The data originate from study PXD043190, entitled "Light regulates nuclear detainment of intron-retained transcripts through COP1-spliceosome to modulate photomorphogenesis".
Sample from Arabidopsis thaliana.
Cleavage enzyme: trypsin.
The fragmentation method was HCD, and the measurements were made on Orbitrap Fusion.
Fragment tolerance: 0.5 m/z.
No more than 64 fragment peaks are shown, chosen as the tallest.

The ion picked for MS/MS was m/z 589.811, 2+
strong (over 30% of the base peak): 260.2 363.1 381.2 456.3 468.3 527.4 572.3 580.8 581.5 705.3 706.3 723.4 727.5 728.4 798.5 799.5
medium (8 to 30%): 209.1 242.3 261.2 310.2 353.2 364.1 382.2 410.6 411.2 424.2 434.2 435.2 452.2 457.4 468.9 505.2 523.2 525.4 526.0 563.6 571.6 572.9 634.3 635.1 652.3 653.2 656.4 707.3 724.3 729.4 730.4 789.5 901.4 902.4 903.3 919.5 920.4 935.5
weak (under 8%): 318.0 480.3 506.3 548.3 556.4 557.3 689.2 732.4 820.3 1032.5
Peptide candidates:
  ENHAAEAPVLK - 0.99
Explained intensity: 67%; Measured neutral mass: 1177.607 Da; Cleavage: one end was not made by the enzyme; Residues the ladder does not order: L10-K11
Marked peaks: y2-H2O at 242.3 | y2 at 260.2 | a3 at 353.2 | b3-H2O at 363.1 | b3 at 381.2 | b3 13C at 382.2 | a4 at 424.2 | b4-H2O at 434.2 | b4 at 452.2 | y4 at 456.3 | y4 13C at 457.4 | y9(2+) at 468.3 | b5-H2O at 505.2 | b5 at 523.2 | y10(2+) at 525.4 | y5 at 527.4 | prec-H2O(2+) at 580.8 | b6-H2O at 634.3 | b6-H2O 13C at 635.1 | b6 at 652.3 | y6 at 656.4 | b7-H2O at 705.3 | b7 at 723.4 | b7 13C at 724.3 | y7 at 727.5 | y7 13C at 728.4 | y8 at 798.5 | y8 13C at 799.5 | b8 at 820.3 | b9-H2O at 901.4 | b9 at 919.5 | b9 13C at 920.4 | y9 at 935.5